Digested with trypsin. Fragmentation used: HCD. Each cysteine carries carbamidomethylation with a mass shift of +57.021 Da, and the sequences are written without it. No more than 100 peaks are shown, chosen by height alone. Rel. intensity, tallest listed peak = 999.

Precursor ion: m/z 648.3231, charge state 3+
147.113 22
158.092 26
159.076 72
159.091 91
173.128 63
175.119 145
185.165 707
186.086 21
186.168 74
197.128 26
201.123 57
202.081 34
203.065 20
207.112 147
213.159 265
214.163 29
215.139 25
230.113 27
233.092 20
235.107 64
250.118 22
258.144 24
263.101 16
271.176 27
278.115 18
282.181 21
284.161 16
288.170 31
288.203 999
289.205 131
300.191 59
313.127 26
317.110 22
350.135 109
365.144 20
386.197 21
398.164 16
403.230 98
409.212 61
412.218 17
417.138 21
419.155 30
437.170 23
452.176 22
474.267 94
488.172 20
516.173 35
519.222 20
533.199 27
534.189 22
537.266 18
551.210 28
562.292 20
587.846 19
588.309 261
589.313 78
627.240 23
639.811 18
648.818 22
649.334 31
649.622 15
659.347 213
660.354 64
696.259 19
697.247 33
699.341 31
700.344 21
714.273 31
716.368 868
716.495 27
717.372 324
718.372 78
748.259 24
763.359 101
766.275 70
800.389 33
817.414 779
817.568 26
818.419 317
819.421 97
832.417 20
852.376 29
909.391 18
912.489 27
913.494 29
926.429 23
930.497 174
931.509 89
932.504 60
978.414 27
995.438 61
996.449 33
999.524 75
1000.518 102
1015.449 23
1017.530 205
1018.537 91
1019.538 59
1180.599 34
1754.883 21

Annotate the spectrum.
175.119 -> y(1), 288.203 -> y(2), 403.230 -> y(3), 474.267 -> y(4), 588.309 -> y(5), 659.347 -> y(6), 716.368 -> y(7), 817.414 -> y(8), 409.212 -> y(8)++, 930.497 -> y(9), 1017.530 -> y(10), 1180.599 -> y(11), 213.159 -> b(2), 300.191 -> b(3), 562.292 -> b(5), 763.359 -> b(7), 926.429 -> b(8), 158.092 -> y(1)-NH3, 271.176 -> y(2)-NH3, 699.341 -> y(7)-NH3, 800.389 -> y(8)-NH3, 912.489 -> y(9)-H2O, 999.524 -> y(10)-H2O, 282.181 -> b(3)-H2O, 909.391 -> b(8)-NH3, 995.438 -> b(9)-H2O, 185.165 -> a(2), 159.076 -> internal-TG, 173.128 -> internal-SL-CO, 186.086 -> internal-AN, 197.128 -> internal-LT-H2O, 201.123 -> internal-SL, 202.081 -> internal-SN, 203.065 -> internal-DS, 207.112 -> internal-SF-CO, 215.139 -> internal-LT, 230.113 -> internal-TGA, 235.107 -> internal-SF, 250.118 -> internal-NY-CO, 263.101 -> internal-FD, 278.115 -> internal-NY, 317.110 -> internal-DSN, 350.135 -> internal-SFD, 365.144 -> internal-SNY, 437.170 -> internal-SFDS, 452.176 -> internal-SNYS, 186.168 -> a(2) isotope, 214.163 -> b(2) isotope, 289.205 -> y(2) isotope, 589.313 -> y(5) isotope, 660.354 -> y(6) isotope, 700.344 -> y(7)-NH3 isotope, 717.372 -> y(7) isotope, 718.372 -> y(7) 2nd isotope, 818.419 -> y(8) isotope, 819.421 -> y(8) 2nd isotope, 913.494 -> y(9)-H2O isotope, 931.509 -> y(9) isotope, 932.504 -> y(9) 2nd isotope, 996.449 -> b(9)-H2O isotope, 1018.537 -> y(10) isotope, 1019.538 -> y(10) 2nd isotope

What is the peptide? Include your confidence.
LVSFDSNYSLTGANADIR
Reliability: 0.99

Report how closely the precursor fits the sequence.
Compared with the calculated m/z (648.3217), the error amounts to +2.2 ppm.

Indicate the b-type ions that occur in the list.
b2, b3, b5, b7 and b8.